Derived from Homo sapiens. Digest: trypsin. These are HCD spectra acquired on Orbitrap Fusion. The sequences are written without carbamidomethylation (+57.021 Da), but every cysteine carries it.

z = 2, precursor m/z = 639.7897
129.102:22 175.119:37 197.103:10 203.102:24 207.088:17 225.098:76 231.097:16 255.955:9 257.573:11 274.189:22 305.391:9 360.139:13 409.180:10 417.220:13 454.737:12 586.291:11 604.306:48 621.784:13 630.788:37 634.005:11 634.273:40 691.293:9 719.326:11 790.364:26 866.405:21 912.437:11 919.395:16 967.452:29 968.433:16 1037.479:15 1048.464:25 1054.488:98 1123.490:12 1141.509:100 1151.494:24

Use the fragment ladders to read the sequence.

Precursor m/z 639.7897, charge 2+, neutral mass 1277.565 Da.

y series, C-terminal end first, starting from the mass of water plus a proton (19.018):
y1 175.119: +156.101 = R
y ion 604.306: +429.187 = an open gap
y ion 719.326: +115.020 = D
y ion 866.405: +147.079 = F
y ion 967.452: +101.047 = T
y ion 1054.488: +87.036 = S
y ion 1141.509: +87.021 = S
Gap from the last y ion to MH+: 137.06 = H

Together the steps give HSSTFD[429.187 Da]R, with each open stretch written as its mass.

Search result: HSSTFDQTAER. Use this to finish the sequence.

QTAE weighs 429.186, for the gap of 429.187.
Peptide mass: 1277.564 Da (calculated).

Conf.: very strong, 99%
Fragment ions: y1 175.119 | y5 604.306 | y6 719.326 | y7 866.405 | y8 967.452 | y9 1054.488 | y10 1141.509 | b2 225.098 | y5-H2O 586.291 | y10-H2O 1123.490 | b2-H2O 207.088 | a2 197.103 | parent-H2O++ 630.788